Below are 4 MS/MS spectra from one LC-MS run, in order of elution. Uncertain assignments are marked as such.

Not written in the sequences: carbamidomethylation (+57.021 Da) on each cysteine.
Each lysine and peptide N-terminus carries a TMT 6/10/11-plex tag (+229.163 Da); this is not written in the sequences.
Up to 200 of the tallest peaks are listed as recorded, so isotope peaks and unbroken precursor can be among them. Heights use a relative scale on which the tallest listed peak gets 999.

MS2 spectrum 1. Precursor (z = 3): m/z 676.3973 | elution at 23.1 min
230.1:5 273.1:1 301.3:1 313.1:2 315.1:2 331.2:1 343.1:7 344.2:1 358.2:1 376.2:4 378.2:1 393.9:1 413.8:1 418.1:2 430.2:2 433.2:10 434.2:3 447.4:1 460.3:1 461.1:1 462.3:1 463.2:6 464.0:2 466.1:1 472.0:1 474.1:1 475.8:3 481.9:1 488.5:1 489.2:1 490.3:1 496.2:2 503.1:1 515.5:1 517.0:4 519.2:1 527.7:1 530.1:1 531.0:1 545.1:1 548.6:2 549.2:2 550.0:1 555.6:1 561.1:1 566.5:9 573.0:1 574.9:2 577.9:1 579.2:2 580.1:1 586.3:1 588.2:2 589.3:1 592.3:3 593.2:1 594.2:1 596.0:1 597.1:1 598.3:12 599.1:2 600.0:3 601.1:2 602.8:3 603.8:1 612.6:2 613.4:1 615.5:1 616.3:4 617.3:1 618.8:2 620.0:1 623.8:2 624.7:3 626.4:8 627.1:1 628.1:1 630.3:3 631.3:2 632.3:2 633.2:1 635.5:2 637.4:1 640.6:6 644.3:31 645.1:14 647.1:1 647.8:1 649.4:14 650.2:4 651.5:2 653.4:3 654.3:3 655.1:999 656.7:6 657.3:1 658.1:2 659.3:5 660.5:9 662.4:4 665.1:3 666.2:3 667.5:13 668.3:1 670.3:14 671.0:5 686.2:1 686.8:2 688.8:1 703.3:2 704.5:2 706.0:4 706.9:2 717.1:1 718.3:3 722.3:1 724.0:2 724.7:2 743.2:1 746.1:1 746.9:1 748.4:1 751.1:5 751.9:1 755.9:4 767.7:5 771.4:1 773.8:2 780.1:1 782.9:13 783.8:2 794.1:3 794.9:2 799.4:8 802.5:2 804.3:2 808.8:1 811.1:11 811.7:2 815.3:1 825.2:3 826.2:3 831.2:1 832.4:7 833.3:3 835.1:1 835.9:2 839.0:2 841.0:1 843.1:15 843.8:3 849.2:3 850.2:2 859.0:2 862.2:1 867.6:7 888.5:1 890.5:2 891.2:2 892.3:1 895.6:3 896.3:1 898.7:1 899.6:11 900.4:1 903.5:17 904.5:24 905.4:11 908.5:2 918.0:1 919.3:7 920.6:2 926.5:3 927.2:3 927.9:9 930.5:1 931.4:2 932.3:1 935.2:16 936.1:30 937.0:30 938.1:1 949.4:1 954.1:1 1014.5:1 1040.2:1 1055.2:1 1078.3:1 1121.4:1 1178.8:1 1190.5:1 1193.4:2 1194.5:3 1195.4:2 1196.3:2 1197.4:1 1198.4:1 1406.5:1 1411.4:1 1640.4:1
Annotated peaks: no assignments
Best candidate: ISSVSEVM(+15.99)KESK (high)

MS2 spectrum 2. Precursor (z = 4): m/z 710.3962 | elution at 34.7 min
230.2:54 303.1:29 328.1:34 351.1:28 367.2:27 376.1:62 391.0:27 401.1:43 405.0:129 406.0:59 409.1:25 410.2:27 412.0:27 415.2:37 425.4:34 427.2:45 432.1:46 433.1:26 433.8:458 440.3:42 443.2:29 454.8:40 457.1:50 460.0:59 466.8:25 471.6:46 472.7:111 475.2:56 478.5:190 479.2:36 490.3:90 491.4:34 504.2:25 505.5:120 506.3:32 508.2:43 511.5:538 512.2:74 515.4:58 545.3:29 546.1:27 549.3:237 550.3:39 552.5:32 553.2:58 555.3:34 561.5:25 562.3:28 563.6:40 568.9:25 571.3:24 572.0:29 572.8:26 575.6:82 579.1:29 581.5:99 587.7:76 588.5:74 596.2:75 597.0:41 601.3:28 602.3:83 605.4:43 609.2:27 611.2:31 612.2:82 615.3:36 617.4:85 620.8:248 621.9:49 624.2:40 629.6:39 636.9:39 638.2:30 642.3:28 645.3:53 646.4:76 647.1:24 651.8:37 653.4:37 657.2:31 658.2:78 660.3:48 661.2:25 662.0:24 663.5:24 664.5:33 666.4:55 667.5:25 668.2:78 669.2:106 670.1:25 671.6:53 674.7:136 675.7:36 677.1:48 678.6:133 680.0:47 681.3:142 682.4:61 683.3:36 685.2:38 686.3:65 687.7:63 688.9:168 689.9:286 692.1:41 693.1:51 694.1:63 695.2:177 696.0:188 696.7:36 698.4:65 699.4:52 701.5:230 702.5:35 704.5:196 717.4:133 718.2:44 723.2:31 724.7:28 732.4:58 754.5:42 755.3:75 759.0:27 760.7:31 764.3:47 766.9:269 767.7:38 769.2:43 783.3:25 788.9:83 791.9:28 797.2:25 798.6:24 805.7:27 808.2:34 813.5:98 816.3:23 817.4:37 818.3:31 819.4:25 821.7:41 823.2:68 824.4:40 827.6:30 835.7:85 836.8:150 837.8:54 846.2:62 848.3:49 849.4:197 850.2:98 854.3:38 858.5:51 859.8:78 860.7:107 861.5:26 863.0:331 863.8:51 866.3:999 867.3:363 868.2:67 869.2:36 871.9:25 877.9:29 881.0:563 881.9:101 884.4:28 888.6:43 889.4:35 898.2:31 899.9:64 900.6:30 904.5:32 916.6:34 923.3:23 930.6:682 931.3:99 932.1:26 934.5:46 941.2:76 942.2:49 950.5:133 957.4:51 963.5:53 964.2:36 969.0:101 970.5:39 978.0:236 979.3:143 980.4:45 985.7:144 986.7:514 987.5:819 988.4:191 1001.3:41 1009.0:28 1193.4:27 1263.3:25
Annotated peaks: y3 = 440.3, y7 = 866.3, y7++ = 433.8, y8 = 979.3, y8++ = 490.3, b3 = 415.2, b5 = 617.4, b11++ = 717.4, b12++ = 766.9, b14++ = 881.0, b15++ = 930.6, b16++ = 987.5, y7-NH3 = 849.4, y7-NH3 isotope = 850.2, y7 isotope = 867.3, y8 isotope = 980.4
Best candidate: AGGMATTGKEAVLDVIPTDIHQR (very high)

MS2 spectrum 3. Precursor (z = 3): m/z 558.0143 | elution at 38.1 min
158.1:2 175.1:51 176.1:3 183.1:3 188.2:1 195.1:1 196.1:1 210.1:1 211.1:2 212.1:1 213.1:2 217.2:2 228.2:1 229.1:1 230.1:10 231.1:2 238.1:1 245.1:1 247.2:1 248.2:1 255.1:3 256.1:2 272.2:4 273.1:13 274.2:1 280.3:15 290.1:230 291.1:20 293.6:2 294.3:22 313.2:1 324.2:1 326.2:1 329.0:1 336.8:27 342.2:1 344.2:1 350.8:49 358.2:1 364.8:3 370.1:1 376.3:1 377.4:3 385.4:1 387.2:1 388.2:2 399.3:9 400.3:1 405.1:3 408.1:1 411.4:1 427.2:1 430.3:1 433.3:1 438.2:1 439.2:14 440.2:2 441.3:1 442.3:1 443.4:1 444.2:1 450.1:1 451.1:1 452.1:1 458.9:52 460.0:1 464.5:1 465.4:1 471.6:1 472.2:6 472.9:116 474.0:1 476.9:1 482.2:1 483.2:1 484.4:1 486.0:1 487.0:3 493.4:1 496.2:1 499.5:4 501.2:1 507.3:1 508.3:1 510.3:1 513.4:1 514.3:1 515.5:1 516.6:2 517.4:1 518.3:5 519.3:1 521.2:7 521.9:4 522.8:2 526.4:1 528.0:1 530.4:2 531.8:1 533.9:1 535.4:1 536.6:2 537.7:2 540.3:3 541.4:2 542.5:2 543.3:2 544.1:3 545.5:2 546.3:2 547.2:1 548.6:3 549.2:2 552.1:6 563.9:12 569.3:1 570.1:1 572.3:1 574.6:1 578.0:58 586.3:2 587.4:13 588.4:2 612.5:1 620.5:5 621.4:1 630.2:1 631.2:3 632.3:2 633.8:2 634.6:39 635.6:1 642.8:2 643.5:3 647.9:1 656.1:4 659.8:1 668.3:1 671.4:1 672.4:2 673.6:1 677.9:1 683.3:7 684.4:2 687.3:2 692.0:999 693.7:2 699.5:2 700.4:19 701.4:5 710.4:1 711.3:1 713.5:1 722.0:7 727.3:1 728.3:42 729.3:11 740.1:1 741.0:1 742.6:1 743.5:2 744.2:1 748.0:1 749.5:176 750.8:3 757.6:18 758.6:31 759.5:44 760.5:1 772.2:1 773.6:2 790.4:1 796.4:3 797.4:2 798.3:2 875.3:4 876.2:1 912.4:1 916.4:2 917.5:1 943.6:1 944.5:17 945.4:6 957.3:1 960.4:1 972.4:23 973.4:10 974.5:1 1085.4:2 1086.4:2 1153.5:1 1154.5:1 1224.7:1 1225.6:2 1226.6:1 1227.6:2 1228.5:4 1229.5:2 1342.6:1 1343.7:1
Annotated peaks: y4++ = 350.8
Best candidate: LRETM(+15.99)PLPLK (moderate)

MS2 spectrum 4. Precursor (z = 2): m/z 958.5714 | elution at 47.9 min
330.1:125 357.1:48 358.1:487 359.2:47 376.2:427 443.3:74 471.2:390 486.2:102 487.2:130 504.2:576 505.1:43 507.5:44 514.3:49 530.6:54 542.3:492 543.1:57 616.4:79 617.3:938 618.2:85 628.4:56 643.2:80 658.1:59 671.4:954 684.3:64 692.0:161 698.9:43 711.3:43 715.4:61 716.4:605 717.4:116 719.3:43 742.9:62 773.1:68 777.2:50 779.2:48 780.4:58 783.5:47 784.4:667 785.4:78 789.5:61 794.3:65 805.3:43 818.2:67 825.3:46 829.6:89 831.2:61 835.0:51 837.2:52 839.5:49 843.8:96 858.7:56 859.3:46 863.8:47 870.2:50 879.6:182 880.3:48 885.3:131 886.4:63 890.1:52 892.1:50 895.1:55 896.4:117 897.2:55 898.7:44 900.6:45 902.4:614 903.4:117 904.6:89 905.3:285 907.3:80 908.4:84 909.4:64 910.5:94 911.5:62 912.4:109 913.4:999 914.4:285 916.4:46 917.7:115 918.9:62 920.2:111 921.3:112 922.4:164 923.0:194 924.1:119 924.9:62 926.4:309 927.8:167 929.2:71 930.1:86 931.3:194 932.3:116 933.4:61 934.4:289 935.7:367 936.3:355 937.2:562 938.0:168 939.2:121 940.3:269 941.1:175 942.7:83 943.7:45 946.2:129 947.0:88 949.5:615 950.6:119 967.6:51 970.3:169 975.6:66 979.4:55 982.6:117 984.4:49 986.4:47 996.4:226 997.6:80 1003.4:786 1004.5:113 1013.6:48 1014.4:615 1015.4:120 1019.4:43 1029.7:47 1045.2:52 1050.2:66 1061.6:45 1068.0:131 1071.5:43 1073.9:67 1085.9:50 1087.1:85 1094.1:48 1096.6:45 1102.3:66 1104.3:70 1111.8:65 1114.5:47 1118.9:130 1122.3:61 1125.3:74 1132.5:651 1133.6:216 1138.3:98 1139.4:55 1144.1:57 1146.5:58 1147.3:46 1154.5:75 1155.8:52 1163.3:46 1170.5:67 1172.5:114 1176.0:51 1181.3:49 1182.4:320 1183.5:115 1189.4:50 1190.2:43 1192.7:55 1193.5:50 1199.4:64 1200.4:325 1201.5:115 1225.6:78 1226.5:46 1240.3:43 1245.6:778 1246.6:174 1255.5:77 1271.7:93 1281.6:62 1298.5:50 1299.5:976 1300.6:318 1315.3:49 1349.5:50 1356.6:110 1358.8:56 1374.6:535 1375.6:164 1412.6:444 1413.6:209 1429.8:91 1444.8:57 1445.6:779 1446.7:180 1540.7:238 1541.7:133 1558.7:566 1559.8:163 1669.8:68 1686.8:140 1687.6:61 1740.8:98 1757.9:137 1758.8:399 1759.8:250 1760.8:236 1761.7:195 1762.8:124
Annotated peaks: y1 = 376.2, y2 = 504.2, y3 = 617.3, y4 = 716.4, y5 = 902.4, y6 = 1003.4, y7 = 1132.5, y8 = 1245.6, y9 = 1374.6, y10 = 1445.6, y11 = 1558.7, b1 = 358.1, b2 = 471.2, b3 = 542.3, b4 = 671.4, b5 = 784.4, b6 = 913.4, b7 = 1014.4, b8 = 1200.4, b9 = 1299.5, b10 = 1412.6, b11 = 1540.7, y2-H2O = 486.2, y2-NH3 = 487.2, y7-H2O = 1114.5, b6-NH3 = 896.4, b7-H2O = 996.4, b9-H2O = 1281.6, a1 = 330.1, a2 = 443.3, a3 = 514.3, a4 = 643.2, a8 = 1172.5, prec-H2O++ = 949.5, y2 isotope = 505.1, b3 isotope = 543.1, y3 isotope = 618.2, y4 isotope = 717.4, b5 isotope = 785.4, b6-NH3 isotope = 897.2, y5 isotope = 903.4, b6 isotope = 914.4, y6 isotope = 1004.5, b7 isotope = 1015.4, y7 isotope = 1133.6, b8 isotope = 1201.5, y8 isotope = 1246.6, b9 isotope = 1300.6, y9 isotope = 1375.6, b10 isotope = 1413.6, y10 isotope = 1446.7, y11 isotope = 1559.8
Best candidate: QLAELETWVIQK (very high)

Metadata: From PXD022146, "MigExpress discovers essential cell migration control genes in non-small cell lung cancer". Species: Homo sapiens. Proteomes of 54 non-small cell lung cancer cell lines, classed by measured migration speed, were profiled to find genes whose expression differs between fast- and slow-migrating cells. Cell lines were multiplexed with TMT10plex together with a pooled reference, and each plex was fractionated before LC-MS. Sample conditions: material: cultured cells (cell lysate); medium: RPMI with 10% FBS. The proteins had been digested by trypsin. The fragmentation method was CID, and the measurements were made on Orbitrap Fusion Lumos. MS2 resolution: low (0.5 m/z tolerance).